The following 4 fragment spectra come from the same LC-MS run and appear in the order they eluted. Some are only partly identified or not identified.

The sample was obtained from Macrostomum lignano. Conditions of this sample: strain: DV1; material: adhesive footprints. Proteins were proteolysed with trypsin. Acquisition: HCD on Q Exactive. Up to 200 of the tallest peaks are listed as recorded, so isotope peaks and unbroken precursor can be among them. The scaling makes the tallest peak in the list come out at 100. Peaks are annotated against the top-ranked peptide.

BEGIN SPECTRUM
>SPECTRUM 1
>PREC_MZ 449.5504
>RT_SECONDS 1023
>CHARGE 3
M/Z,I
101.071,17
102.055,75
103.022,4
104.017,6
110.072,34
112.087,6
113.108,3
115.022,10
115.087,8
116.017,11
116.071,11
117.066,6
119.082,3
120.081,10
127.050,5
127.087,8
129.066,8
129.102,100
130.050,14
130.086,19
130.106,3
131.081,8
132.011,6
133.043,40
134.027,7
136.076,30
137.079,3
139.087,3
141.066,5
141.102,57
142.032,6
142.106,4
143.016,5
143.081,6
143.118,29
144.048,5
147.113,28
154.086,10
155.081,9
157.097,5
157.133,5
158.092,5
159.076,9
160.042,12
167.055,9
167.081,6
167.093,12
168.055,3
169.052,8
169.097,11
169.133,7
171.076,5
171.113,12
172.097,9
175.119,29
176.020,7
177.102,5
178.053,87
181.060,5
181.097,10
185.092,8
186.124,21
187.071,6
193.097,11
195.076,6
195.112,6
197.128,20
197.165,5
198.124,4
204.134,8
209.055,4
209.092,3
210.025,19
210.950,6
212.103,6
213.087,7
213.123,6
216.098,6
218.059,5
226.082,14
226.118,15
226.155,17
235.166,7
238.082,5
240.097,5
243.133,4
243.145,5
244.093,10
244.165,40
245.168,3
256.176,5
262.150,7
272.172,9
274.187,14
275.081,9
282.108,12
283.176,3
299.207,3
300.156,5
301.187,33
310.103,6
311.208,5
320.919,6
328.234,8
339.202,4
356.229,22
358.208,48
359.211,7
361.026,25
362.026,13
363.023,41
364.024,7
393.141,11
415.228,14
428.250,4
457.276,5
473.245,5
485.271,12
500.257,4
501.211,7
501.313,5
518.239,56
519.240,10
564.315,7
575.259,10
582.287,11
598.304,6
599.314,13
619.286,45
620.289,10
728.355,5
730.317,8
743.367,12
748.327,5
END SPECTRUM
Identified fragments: 147.113 (y1 +K) | 244.165 (y2 +P) | 301.187 (y3 +G) | 358.208 (y4 +G) | 518.239 (y5 +C[+57.0215]) | 619.286 (y6 +T) | 748.327 (y7 +E) | 186.124 (b1 +[+57.0215]-K) | 243.145 (b2 +G) | 356.229 (b3 +I) | 485.271 (b4 +E) | 599.314 (b5 +N) | 728.355 (b6 +E) | 129.102 (y1-H2O) | 130.086 (y1-NH3) | 226.155 (y2-H2O) | 283.176 (y3-H2O) | 501.211 (y5-NH3) | 730.317 (y7-H2O) | 226.118 (b2-NH3) | 339.202 (b3-NH3) | 582.287 (b5-NH3) | 328.234 (a3) | 457.276 (a4) | 212.103 (int(GGP)) | 275.081 (int(C[+57.0215]GG)) | 300.156 (int(GIE)) | 102.055 (immonium E) | 133.043 (immonium C(cam)) | 130.106 (y1-H2O M+1) | 245.168 (y2 M+1) | 359.211 (y4 M+1) | 519.240 (y5 M+1) | 620.289 (y6 M+1)
ID: [+57.0215]-KGIENETC[+57.0215]GGPK - 65% or K[+57.0215]GIENETC[+57.0215]GGPK - 5%
Neutral mass: 1345.629 Da

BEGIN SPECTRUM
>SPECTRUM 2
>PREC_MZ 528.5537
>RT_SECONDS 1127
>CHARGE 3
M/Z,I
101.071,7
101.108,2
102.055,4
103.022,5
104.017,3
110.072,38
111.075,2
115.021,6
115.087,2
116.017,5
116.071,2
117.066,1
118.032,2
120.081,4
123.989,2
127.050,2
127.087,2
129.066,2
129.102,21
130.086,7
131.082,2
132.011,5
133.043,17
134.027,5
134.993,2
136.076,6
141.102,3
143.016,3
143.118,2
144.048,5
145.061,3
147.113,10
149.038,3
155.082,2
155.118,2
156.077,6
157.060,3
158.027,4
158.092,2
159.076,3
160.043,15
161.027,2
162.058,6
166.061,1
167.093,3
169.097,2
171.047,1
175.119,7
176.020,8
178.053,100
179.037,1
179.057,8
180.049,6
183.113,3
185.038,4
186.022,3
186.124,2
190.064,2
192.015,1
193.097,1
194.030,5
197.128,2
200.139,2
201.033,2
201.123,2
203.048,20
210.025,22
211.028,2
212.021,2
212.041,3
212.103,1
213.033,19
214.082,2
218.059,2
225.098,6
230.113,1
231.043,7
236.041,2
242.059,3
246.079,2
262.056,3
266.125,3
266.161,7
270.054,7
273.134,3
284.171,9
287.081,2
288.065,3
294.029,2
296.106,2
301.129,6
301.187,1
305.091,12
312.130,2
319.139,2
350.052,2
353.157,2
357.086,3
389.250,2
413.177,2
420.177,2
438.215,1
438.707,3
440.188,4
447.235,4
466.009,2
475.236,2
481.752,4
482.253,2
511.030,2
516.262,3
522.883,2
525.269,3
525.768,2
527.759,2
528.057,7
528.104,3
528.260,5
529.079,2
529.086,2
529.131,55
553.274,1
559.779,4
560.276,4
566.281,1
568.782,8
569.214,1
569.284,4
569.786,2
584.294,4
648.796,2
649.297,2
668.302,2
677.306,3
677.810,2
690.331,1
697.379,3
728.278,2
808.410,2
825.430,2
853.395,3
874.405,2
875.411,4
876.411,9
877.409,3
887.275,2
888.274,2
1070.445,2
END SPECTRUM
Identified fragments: 147.113 (y1 +K) | 284.171 (y2 +H) | 447.235 (y3 +Y) | 584.294 (y4 +H) | 697.379 (y5 +I) | 825.430 (y6 +Q) | 481.752 (y7^2+ +H) | 525.269 (y8^2+ +S) | 568.782 (y9^2+ +S) | 648.796 (y10^2+ +C[+57.0215]) | 677.306 (y11^2+ +G) | 231.043 (b2 +C[+39.9949]S) | 288.065 (b3 +G) | 887.275 (b8) | 569.214 (b10^2+ +IH) | 129.102 (y1-H2O) | 130.086 (y1-NH3) | 266.161 (y2-H2O) | 566.281 (y4-H2O) | 808.410 (y6-NH3) | 516.262 (y8-H2O^2+) | 559.779 (y9-H2O^2+) | 668.302 (y11-H2O^2+) | 213.033 (b2-H2O) | 270.054 (b3-H2O) | 116.017 (a1) | 203.048 (a2) | 522.883 (precursor-NH3^3+) | 287.081 (int(SGC[+57.0215]-H2O)) | 305.091 (int(SGC[+57.0215])) | 312.130 (int(SSH)) | 353.157 (int(SHQ)) | 440.188 (int(SSHQ)) | 101.071 (immonium Q) | 101.108 (immonium K) | 110.072 (immonium H) | 133.043 (immonium C(cam)) | 136.076 (immonium Y) | 111.075 (immonium H M+1) | 482.253 (y7^2+ M+1) | 525.768 (y8^2+ M+1) | 560.276 (y9-H2O^2+ M+1) | 569.284 (y9^2+ M+1) | 569.786 (y9^2+ M+2) | 649.297 (y10^2+ M+1) | 677.810 (y11^2+ M+1) | 888.274 (b8 M+1)
ID: C[+39.9949]SGC[+57.0215]SSHQIHYHK - 70%
Neutral mass: 1582.639 Da

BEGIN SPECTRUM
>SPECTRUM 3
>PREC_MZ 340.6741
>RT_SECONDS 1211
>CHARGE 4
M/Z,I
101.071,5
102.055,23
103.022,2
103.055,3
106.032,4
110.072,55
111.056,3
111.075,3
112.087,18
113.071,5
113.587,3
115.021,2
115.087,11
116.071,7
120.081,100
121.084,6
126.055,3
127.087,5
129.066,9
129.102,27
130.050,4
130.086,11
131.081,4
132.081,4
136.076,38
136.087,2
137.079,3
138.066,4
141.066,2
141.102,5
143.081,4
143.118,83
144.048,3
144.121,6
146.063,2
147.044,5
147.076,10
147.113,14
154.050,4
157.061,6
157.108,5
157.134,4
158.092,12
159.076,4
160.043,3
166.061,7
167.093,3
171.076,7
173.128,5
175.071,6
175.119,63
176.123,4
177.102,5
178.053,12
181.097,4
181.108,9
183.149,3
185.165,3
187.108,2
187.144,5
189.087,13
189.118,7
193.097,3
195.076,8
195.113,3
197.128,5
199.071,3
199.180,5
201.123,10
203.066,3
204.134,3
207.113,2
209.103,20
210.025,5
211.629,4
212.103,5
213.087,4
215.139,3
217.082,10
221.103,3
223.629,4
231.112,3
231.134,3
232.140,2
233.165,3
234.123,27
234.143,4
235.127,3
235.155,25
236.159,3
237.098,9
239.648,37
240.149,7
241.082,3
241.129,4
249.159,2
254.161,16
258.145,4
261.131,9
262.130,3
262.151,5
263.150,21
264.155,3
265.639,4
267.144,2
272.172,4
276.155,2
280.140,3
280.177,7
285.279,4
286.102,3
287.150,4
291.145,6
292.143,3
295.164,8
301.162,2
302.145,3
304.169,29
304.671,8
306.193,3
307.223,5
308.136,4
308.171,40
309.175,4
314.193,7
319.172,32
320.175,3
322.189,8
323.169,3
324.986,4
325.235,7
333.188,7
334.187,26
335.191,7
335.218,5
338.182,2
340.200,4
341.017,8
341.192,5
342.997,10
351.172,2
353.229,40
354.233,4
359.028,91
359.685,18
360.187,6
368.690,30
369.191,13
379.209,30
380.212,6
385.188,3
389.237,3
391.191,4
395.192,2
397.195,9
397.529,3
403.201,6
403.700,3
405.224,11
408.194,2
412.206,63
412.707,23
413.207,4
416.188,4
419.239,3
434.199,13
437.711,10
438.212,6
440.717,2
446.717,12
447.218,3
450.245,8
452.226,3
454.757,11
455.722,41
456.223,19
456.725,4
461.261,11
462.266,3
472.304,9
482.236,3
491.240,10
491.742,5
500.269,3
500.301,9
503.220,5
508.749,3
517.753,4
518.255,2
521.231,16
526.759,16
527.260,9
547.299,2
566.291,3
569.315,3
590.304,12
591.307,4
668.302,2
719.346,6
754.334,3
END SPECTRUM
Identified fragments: 175.119 (y1 +R) | 239.648 (y3^2+ +FR) | 304.169 (y4^2+ +E) | 368.690 (y5^2+ +E) | 412.206 (y6^2+ +S) | 455.722 (y7^2+ +S) | 491.240 (y8^2+ +A) | 526.759 (y9^2+ +A) | 397.195 (y10^3+ +H) | 308.171 (b2 +[+57.0215]-IH) | 379.209 (b3 +A) | 450.245 (b4 +A) | 157.108 (y1-H2O) | 158.092 (y1-NH3) | 314.193 (y2-NH3) | 461.261 (y3-NH3) | 231.134 (y3-NH3^2+) | 590.304 (y4-NH3) | 295.164 (y4-H2O^2+) | 719.346 (y5-NH3) | 359.685 (y5-H2O^2+) | 403.201 (y6-H2O^2+) | 446.717 (y7-H2O^2+) | 482.236 (y8-H2O^2+) | 517.753 (y9-H2O^2+) | 143.118 (a1) | 280.177 (a2) | 115.087 (int(AA-CO)) | 131.081 (int(AS-CO)) | 141.066 (int(AS-H2O)) | 143.081 (int(AA)) | 147.076 (int(SS-CO)) | 157.061 (int(SS-H2O)) | 159.076 (int(AS)) | 175.071 (int(SS)) | 181.108 (int(HA-CO)) | 189.087 (int(SE-CO)) | 199.071 (int(SE-H2O)) | 209.103 (int(HA)) | 217.082 (int(SE)) | 280.140 (int(HAA)) | 102.055 (immonium E) | 110.072 (immonium H) | 112.087 (immonium R-NH3) | 120.081 (immonium F) | 111.075 (immonium H M+1) | 121.084 (immonium F M+1) | 144.121 (a1 M+1) | 176.123 (y1 M+1) | 240.149 (y3^2+ M+1) | 304.671 (y4^2+ M+1) | 309.175 (b2 M+1) | 360.187 (y5-H2O^2+ M+1) | 369.191 (y5^2+ M+1) | 380.212 (b3 M+1) | 397.529 (y10^3+ M+1) | 403.700 (y6-H2O^2+ M+1) | 412.707 (y6^2+ M+1) | 413.207 (y6^2+ M+2) | 447.218 (y7-H2O^2+ M+1) | 456.223 (y7^2+ M+1) | 456.725 (y7^2+ M+2) | 462.266 (y3-NH3 M+1) | 491.742 (y8^2+ M+1) | 518.255 (y9-H2O^2+ M+1) | 527.260 (y9^2+ M+1) | 591.307 (y4-NH3 M+1)
ID: [+57.0215]-IHAASSEEFRR - 55% or IH[+57.0215]AASSEEFRR - 35%
Neutral mass: 1358.667 Da

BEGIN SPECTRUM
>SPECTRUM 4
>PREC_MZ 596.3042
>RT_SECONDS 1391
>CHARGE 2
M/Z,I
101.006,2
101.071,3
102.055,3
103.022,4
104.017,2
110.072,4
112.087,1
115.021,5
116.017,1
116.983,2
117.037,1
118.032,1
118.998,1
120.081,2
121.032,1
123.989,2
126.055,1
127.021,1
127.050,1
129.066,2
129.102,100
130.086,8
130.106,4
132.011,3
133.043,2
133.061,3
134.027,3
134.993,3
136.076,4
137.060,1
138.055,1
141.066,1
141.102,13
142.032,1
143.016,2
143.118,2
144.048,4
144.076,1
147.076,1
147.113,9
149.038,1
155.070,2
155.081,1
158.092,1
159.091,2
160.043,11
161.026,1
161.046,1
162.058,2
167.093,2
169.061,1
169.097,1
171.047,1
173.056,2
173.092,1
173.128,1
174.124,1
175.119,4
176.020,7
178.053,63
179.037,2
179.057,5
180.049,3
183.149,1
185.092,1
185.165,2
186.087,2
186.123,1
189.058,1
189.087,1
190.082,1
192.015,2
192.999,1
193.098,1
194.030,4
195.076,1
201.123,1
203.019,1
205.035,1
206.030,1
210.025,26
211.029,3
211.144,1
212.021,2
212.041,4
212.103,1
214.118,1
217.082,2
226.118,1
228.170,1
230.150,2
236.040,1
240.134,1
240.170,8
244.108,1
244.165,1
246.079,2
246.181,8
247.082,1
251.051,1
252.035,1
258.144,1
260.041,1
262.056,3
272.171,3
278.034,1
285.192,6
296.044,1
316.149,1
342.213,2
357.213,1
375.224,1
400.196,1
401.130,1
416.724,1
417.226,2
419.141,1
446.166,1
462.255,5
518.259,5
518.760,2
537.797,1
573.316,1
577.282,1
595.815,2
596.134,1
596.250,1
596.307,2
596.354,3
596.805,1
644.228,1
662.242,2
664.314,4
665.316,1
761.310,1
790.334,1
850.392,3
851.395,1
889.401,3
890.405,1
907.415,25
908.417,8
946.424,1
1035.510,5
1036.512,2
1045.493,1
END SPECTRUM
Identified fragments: 147.113 (y1 +K) | 246.181 (y2 +V) | 375.224 (y3 +E) | 462.255 (y4 +S) | 577.282 (y5 +D) | 664.314 (y6 +S) | 850.392 (y7 +W) | 907.415 (y8 +G) | 1035.510 (y9 +K) | 518.259 (y9^2+) | 285.192 (b2 +[+57.0215]-VK) | 342.213 (b3 +G) | 946.424 (b8) | 1045.493 (b9 +V) | 130.086 (y1-NH3) | 228.170 (y2-H2O) | 357.213 (y3-H2O) | 889.401 (y8-H2O) | 129.102 (a1) | 596.307 (precursor^2+) | 186.123 (int(KG)) | 189.087 (int(SE-CO)) | 217.082 (int(SE)) | 244.108 (int(GW)) | 316.149 (int(SEV)) | 419.141 (int(SDSE)) | 446.166 (int(GWSD)) | 102.055 (immonium E) | 159.091 (immonium W) | 130.106 (a1 M+1) | 518.760 (y9^2+ M+1) | 596.805 (precursor^2+ M+1) | 665.316 (y6 M+1) | 851.395 (y7 M+1) | 890.405 (y8-H2O M+1) | 908.417 (y8 M+1) | 1036.512 (y9 M+1)
ID: [+57.0215]-VKGWSDSEVK - 90%
Error: +0.6 ppm
Matched intensity: 43%
Backbone bonds with an ion: 9 of 9
Neutral mass: 1190.594 Da